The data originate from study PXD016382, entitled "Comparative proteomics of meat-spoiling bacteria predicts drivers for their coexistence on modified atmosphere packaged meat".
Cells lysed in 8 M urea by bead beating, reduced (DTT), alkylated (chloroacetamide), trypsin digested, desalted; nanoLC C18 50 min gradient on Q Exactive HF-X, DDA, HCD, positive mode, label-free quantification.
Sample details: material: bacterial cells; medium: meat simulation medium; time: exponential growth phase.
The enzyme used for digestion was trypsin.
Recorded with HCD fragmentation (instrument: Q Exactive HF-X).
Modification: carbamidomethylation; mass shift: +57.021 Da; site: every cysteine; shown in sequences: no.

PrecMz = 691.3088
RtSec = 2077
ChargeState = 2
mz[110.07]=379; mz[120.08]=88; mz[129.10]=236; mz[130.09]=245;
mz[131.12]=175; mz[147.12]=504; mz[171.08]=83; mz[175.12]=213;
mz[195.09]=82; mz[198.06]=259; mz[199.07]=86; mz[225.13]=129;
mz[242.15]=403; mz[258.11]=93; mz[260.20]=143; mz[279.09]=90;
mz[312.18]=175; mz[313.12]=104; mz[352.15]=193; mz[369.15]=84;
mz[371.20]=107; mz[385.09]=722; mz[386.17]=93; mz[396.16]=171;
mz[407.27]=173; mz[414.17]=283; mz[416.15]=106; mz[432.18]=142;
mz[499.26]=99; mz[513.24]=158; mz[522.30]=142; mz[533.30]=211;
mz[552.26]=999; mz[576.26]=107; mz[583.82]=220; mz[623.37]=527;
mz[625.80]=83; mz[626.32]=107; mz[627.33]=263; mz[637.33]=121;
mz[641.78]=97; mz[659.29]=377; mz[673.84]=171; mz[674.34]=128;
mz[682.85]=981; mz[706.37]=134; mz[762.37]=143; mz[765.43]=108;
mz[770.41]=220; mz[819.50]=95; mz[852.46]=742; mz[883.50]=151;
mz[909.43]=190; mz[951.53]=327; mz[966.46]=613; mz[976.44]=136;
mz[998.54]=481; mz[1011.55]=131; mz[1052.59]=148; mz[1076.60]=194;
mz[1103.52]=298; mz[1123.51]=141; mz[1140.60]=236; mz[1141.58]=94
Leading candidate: M[Oxidation]MHGFNDVQMR (0.55); MM[Oxidation]HGFNDVQMR (0.35)
The site of the modification is ambiguous.
Protein match: Component of an iron-sulfur oxidase (lutB, A0A1D2KNF7)
Taxon: Brochothrix thermosphacta
Observed mass: 1380.603 Da
Labelled peaks for the leading candidate:
175.12,y1
533.30,y4
762.37,y6
909.43,y7
966.46,y8
1103.52,y9
552.26,y9 2+
279.09,b2
416.15,b3
352.15,b3-CH4SO
110.07,imm H
120.08,imm F
Likely also present: ESNTVSKDDFIK [z=2] - y1 147.12, y2 260.20, y3 407.27, b4 432.18, y4 522.30, y5 637.33, y6 765.43, y7 852.46, y8 951.53, b9 976.44, b10 1123.51